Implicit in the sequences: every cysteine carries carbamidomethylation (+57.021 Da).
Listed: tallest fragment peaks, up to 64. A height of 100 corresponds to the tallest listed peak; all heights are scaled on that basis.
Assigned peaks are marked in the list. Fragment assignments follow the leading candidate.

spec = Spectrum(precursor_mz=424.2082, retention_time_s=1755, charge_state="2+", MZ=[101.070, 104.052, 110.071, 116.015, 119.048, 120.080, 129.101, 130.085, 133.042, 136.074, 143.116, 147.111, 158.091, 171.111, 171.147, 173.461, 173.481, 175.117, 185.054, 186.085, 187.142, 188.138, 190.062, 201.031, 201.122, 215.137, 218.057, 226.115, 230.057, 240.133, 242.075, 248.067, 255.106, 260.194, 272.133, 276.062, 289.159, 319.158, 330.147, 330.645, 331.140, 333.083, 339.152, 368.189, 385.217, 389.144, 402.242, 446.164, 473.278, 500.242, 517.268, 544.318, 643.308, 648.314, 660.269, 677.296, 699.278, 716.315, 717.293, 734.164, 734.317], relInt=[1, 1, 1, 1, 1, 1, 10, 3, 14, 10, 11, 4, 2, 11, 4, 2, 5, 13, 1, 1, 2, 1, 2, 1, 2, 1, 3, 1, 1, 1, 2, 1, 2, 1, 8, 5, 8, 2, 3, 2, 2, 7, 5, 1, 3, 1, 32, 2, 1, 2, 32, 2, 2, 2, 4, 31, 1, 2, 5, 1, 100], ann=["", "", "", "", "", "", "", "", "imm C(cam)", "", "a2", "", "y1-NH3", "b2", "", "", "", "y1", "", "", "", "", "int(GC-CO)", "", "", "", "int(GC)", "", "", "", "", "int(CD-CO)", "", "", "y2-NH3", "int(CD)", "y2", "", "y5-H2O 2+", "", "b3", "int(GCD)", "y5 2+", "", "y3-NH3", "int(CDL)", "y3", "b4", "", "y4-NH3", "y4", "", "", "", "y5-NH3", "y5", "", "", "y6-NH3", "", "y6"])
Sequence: LGCDLNR (confidence 99%)
Modifications: only the fixed ones | Chemical formula: C33H58N12O12S | Calculated monoisotopic mass: 846.4018 Da | Mass error: +0.1 ppm | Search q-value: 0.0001 | Precursor neutral mass: 846.402 Da

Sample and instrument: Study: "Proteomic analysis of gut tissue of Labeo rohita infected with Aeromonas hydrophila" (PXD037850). The sample was obtained from Labeo rohita. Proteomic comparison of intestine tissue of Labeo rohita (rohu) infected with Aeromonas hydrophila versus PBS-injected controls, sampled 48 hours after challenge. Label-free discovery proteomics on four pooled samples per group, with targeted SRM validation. Sample details: material: intestine tissue; treatment: vehicle (PBS injection); time: 48 hours post infection. The digestion used trypsin. The mass spectrometer used was Orbitrap Fusion, with HCD as the fragmentation method.